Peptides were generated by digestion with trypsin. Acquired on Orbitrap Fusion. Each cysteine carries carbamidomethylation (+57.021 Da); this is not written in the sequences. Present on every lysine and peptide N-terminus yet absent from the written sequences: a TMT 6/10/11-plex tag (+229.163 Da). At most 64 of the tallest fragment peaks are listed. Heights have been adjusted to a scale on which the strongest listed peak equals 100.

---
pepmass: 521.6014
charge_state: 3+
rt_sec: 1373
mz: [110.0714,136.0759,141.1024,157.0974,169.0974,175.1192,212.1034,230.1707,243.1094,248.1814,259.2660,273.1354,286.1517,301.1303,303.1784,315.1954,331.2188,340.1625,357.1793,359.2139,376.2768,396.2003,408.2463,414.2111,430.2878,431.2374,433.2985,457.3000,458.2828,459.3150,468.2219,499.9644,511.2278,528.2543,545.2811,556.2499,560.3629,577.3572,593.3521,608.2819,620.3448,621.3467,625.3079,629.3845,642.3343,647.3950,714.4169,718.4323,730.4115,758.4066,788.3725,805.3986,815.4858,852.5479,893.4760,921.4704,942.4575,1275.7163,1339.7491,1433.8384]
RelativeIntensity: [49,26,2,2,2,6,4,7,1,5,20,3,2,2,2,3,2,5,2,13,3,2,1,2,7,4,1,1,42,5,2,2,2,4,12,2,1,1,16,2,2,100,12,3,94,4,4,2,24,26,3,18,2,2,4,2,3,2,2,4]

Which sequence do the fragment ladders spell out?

From precursor m/z 521.6014 and charge 3+, the neutral mass comes to 1561.782 Da.

Start at 19.018 (water plus a proton) and follow the y series from the C-terminus:
y1 175.1192: +156.1014 = R
y2 303.1784: +128.0592 = Q
y3 431.2374: +128.0590 = Q
y4 545.2811: +114.0437 = N
y5 642.3343: +97.0532 = P
y6 805.3986: +163.0643 = Y
y7 942.4575: +137.0589 = H
From the final y ion to the full peptide (MH+): 620.33 = an open gap

For the b series, read from the N-terminus and start from a proton (1.007):
b1 359.2139: +358.2066 = E with the terminal +229.16
b2 458.2828: +99.0689 = V
b3 621.3467: +163.0639 = Y
b4 758.4066: +137.0599 = H
b5 921.4704: +163.0638 = Y

The matching peptide is EVYHYPNQQR; 1561.784 Da is its calculated mass.

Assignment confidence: confident
Fragment assignments: immonium H at 110.0714; immonium Y at 136.0759; y1 at 175.1192; int(PN) at 212.1034; intact tag at 230.1707; int(NQ) at 243.1094; int(YH-CO) at 273.1354; y2-NH3 at 286.1517; int(YH) at 301.1303; y2 at 303.1784; a1 at 331.2188; int(PNQ) at 340.1625; b1 at 359.2139; y3-NH3 at 414.2111; a2 at 430.2878; y3 at 431.2374; b2 at 458.2828; int(PNQQ) at 468.2219; y4-NH3 at 528.2543; y4 at 545.2811; a3 at 593.3521; b3 at 621.3467; y5-NH3 at 625.3079; y5 at 642.3343; a4 at 730.4115; b4 at 758.4066; y6-NH3 at 788.3725; y6 at 805.3986; a5 at 893.4760; b5 at 921.4704; y7 at 942.4575